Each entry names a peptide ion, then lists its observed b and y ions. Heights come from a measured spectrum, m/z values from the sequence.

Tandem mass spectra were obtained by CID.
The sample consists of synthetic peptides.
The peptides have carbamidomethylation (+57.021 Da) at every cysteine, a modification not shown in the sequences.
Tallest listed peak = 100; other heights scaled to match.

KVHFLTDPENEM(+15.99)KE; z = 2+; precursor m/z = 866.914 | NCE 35
276.155 3 <y2>;
365.230 4 <b3>;
423.191 4 <y3>;
469.758 2 <b8²⁺>;
512.298 5 <b4>;
591.301 2 <b10²⁺>;
625.382 9 <b5>;
655.822 3 <b11²⁺>;
666.276 7 <y5>;
684.803 2 <y11²⁺>;
726.430 7 <b6>;
729.340 9 <b12²⁺>;
753.332 28 <y12²⁺>;
793.388 27 <b13²⁺>;
795.319 2 <y6>;
802.867 12 <y13²⁺>;
841.457 100 <b7>;
892.372 87 <y7>;
1007.399 8 <y8>;
1067.552 8 <b9>;
1108.446 11 <y9>;
1181.595 4 <b10>;
1221.530 12 <y10>;
1310.638 11 <b11>;
1368.599 7 <y11>;
1457.673 4 <b12>;
1505.658 1 <y12>

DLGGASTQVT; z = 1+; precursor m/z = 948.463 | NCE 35
414.198 2 <b5>;
448.240 1 <y4>;
501.230 3 <b6>;
535.272 2 <y5>;
602.278 5 <b7>;
663.331 3 <y7>;
720.352 8 <y8>;
730.337 23 <b8>;
829.405 100 <b9>

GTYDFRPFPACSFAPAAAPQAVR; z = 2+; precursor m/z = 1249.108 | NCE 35
570.336 1 <y5>;
740.336 2 <b6>;
879.443 1 <y17²⁺>;
880.500 5 <y9>;
951.537 2 <y10>;
957.494 2 <y18²⁺>;
1031.028 100 <y19²⁺>;
1088.542 2 <y20²⁺>;
1098.605 2 <y11>;
1185.637 2 <y12>;
1345.668 1 <y13>;
1513.758 4 <y15>;
1617.715 2 <b14>;
1757.879 7 <y17>;
1927.880 2 <b18>